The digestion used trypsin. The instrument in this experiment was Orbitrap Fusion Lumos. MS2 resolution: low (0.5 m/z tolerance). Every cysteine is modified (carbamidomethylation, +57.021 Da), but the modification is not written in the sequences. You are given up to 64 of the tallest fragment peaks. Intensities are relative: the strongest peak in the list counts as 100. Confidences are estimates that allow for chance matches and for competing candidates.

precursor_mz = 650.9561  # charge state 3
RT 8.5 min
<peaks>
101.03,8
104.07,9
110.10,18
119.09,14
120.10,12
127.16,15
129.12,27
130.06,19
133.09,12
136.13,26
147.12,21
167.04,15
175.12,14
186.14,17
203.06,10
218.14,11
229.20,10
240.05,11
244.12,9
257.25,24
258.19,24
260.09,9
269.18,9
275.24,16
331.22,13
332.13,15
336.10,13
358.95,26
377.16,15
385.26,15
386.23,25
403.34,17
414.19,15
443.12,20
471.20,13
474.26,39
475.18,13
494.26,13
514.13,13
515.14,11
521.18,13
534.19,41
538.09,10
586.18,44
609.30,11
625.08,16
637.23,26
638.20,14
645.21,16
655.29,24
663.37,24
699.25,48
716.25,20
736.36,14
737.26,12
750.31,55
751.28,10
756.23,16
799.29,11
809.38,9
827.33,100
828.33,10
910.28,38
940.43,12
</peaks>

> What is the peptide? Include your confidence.
AMMHDLQITCSEMQQK
Match probability: 0.99

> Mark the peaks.
827.33: b7
750.31: y6
699.25: b6
586.18: b5
534.19: y4
910.28: y7
129.12: y1-18
386.23: y3-17
663.37: y5
147.12: y1
443.12: a4
110.10: immonium H
403.34: y3
275.24: y2
414.19: b7(2+)
175.12: a2
471.20: b4
521.18: b9(2+)
940.43: b8 or y15(2+)
799.29: a7
751.28: y6 M+1
203.06: b2
828.33: b7 M+1
104.07: immonium M
809.38: y13(2+) or b7-18

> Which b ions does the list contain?
b2, b4, b5, b6, b7 and b9.

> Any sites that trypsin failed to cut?
Zero.

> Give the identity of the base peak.
m/z 827.33 represents b7, namely the first 7 residues (AMMHDLQ), charge 1+.

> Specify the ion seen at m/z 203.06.
m/z 203.06 corresponds to b2, i.e. the first 2 residues (AM), charge 1+.